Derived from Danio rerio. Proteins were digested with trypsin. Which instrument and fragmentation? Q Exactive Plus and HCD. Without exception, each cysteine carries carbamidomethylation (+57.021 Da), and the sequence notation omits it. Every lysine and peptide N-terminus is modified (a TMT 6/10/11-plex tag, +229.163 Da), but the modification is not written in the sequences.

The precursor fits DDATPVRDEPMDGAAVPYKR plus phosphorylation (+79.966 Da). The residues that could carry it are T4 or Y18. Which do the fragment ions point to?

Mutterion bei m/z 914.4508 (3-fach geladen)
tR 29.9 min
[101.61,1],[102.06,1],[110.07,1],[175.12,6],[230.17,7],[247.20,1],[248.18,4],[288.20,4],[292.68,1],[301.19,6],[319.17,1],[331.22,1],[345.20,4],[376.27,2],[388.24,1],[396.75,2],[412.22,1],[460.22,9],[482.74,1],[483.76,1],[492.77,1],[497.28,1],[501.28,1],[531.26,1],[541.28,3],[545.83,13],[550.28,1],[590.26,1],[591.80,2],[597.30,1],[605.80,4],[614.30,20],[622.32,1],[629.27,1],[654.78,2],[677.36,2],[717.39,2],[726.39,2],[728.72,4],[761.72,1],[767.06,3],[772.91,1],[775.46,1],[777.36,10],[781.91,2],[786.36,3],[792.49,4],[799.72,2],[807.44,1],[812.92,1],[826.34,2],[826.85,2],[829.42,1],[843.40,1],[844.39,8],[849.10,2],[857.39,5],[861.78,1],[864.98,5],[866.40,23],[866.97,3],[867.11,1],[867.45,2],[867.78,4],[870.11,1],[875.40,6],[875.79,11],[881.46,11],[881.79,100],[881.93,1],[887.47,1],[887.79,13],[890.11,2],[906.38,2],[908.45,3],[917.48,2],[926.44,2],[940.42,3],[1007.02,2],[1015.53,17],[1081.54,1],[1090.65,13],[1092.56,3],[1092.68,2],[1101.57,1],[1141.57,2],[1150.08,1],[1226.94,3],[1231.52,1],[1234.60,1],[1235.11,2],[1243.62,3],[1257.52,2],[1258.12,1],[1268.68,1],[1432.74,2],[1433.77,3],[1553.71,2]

The modification lies on T4, hence DDAT[Phospho]PVRDEPMDGAAVPYKR. T4, not Y18, is consistent with y8++ at 545.83, y16++ at 1015.53 and y8 at 1090.65.

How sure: 0.99
Peak identities: p-H3PO4+++ 881.79, b4-H3PO4 614.30, y16++ 1015.53, y8 1090.65, y8++ 545.83, b12-H3PO4++ 777.36, b2 460.22, cleaved tag 230.17, y1 175.12, y4 792.49, b9-H3PO4++ 605.80, b1 345.20, y11 1433.77, p-H2O+++ 908.45, b8-H3PO4++ 541.28, y12++ 781.91, y4++ 396.75, b9++ 654.78, b19-H3PO4++ 1235.11, y11++ 717.39, b12++ isotope 826.85, y16-NH3++ 1007.02, b12-H3PO4 1553.71, b16-H3PO4++ 926.44, y19+++ 799.72, y14++ 917.48, b12++ 826.34, y12-H2O++ 772.91, b3 531.26, y4-NH3 775.46, y4-NH3++ 388.24, b7-H3PO4++ 483.76, y19-H3PO4++ 1150.08, b8++ 590.26, int. PVRDE 597.30, b8-H3PO4 1081.54, Imm-E 102.06